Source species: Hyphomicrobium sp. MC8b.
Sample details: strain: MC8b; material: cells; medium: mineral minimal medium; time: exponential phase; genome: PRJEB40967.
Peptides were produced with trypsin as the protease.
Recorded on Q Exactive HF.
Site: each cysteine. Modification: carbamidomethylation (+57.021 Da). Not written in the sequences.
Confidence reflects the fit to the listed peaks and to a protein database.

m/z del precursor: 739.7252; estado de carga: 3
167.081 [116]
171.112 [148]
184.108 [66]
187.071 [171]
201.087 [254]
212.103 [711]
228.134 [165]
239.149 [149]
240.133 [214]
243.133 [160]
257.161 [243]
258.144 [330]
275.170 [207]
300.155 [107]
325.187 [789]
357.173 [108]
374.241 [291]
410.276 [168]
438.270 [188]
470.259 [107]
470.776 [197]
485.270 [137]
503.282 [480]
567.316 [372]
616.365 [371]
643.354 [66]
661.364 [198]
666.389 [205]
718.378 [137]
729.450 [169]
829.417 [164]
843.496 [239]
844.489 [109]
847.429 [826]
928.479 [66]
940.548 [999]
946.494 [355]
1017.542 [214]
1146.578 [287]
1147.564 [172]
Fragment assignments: {"275.17": "y2+ +QK", "374.24": "y3+ +V", "503.28": "y4+ +E", "616.37": "y5+ +I", "729.45": "y6+ +L", "843.50": "y7+ +N", "940.55": "y8+ +P", "470.78": "y8++", "257.16": "b2+ +KQ", "661.36": "b6+", "718.38": "b7+ +G", "847.43": "b8+ +E", "946.49": "b9+ +V", "1017.54": "b10+ +A", "1146.58": "b11+ +E", "258.14": "y2-NH3+", "485.27": "y4-H2O+", "239.15": "b2-H2O+", "240.13": "b2-NH3+", "643.35": "b6-H2O+", "829.42": "b8-H2O+", "928.48": "b9-H2O+", "171.11": "int IG", "184.11": "int PN-CO", "187.07": "int GE", "201.09": "int AE", "212.10": "int PN", "228.13": "int NL", "243.13": "int IE", "300.16": "int IGE", "325.19": "int PNL", "438.27": "int PNLI", "470.26": "int NLIE", "567.32": "int PNLIE"}
Match: KQFGSIGEVAEMPNLIEVQK
How sure: near certain
Next best: none in contention
PTMs: none | Mass error: +1.2 ppm | Protein match: DNA-directed RNA polymerase subunit beta (rpoB, N0BCF3) | Position in protein: 13-32 | Neutral mass: 2216.154 Da | Order not shown by the fragments: K1-Q2, F3-I6, Q19-K20